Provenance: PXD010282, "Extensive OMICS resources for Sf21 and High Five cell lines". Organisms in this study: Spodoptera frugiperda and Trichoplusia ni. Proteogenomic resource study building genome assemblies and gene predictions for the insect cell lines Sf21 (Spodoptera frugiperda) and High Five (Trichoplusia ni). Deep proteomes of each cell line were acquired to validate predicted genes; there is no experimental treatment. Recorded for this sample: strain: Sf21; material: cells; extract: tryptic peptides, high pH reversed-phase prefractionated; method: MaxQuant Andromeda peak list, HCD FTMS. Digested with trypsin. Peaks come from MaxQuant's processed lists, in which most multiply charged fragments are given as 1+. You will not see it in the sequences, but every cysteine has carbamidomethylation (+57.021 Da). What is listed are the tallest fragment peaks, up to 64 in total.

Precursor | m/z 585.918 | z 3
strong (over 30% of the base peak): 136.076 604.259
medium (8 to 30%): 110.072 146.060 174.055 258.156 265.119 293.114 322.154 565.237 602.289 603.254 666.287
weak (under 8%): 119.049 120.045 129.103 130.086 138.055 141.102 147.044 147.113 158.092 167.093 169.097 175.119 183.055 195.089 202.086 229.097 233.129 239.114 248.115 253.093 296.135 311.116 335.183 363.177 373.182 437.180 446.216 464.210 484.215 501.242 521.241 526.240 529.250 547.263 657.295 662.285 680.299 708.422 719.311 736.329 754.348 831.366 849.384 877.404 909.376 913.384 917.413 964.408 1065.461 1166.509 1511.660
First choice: YPAGHTTDGW[Trp->Kynurenin]TQDM[Oxidation]R
P(correct): 0.70
Fragment matches: 136.076 = immonium Y, 258.156 = y2-CH4SO, 322.154 = y2, 110.072 = immonium H, 602.289 = y5-CH4SO, 666.287 = y5, 565.237 = y4, 501.242 = y4-CH4SO, 175.119 = y1, 233.129 = a2, 363.177 = int PAGH, 373.182 = y3-CH4SO, 849.384 = y7-CH4SO, 437.180 = y3, 1065.461 = y9-CH4SO, 964.408 = y8-CH4SO, 1166.509 = y10-CH4SO, 526.240 = b5, 913.384 = y7, 296.135 = int GHT, 158.092 = y1-NH3